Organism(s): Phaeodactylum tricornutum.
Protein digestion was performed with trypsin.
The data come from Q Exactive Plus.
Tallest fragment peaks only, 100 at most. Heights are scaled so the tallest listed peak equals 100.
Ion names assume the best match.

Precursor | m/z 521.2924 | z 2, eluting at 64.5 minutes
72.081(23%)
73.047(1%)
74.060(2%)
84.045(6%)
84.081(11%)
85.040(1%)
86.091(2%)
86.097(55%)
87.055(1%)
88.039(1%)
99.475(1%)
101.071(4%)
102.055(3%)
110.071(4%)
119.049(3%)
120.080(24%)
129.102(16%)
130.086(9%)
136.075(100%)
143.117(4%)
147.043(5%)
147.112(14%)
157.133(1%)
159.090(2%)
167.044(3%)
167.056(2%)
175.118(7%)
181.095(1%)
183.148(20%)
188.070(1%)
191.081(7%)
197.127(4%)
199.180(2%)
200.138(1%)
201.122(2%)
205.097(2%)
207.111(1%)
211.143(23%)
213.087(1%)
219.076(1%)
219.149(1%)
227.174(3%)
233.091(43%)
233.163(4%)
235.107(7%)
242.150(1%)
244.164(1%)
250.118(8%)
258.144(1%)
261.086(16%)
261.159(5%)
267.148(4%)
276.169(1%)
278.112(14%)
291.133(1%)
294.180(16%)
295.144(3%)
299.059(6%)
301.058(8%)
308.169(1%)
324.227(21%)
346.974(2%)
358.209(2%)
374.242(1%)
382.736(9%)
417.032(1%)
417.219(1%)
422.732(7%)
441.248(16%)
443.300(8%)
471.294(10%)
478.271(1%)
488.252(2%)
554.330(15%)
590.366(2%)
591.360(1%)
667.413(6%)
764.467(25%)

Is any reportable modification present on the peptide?
No modification to report.

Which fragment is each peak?
84.081 imm(K-NH3) | 86.097 imm(L/I) | 87.055 imm(N) | 120.080 imm(F) | 129.102 y1-H2O | 130.086 y1-NH3 | 136.075 imm(Y) | 147.112 y1 | 183.148 PL-CO internal | 199.180 LL-CO internal | 211.143 PL internal | 227.174 LL internal | 233.163 LF-CO internal | 250.118 a2 | 261.086 b2-NH3 | 261.159 LF internal | 267.148 FF-CO internal | 276.169 y2-H2O | 278.112 b2 | 294.180 y2 | 295.144 FF internal | 324.227 PLL internal | 374.242 LLF internal | 382.736 y6^2 | 441.248 y3 | 471.294 PLLF internal | 488.252 b4 | 554.330 y4 | 667.413 y5 | 764.467 y6

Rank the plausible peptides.
YNPLLFFK - near certain, 99%

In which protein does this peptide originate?
Nudix hydrolase domain-containing protein (PTTT1_LOCUS1639, A0A8J9WZC2), residues 30 to 37.